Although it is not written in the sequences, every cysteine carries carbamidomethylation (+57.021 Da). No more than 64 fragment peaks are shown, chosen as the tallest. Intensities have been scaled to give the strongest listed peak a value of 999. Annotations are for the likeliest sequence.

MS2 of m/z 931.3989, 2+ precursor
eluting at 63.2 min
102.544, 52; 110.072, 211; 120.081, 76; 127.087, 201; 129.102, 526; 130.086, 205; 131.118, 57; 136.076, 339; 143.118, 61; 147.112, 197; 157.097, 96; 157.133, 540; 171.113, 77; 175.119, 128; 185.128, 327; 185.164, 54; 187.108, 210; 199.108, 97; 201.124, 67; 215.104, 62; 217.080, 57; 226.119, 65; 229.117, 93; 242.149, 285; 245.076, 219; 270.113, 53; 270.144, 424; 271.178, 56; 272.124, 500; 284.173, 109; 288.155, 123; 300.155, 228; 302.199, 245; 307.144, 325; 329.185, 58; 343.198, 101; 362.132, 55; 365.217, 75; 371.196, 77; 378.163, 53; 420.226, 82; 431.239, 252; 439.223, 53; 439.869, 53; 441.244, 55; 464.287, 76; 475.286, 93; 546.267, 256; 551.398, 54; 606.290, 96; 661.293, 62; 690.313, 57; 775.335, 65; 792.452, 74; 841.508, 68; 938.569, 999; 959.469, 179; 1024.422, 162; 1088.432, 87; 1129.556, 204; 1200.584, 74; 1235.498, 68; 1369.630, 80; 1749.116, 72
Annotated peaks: 120.081: imm(F), 129.102: y1-H2O, 130.086: y1-NH3, 136.076: imm(Y), 147.112: y1, 157.133: a2, 185.128: b2, 300.155: b3, 307.144: y2, 420.226: y3, 606.290: y5, 1088.432: y9, 1235.498: y10
Proposed peptide: AIDEPTFGDM[Oxidation]YADLCK - firm, 99%
Mods: oxidation on M10 | Mass error: -4.2 ppm | Intensity explained: 31% | Bonds covered: 8 of 15 | Protein: MI domain-containing protein (PHATRDRAFT_47943, B7G5G1) | Location: 507-522 | Neutral mass: 1860.783 Da

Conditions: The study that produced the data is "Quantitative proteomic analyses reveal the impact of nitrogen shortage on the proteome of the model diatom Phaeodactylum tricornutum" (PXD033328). Sample species: Phaeodactylum tricornutum. The sample: strain: Pt1 CCMP2561; material: cells; time: 7 days. The enzyme used for digestion was trypsin. Acquired on Q Exactive HF with HCD.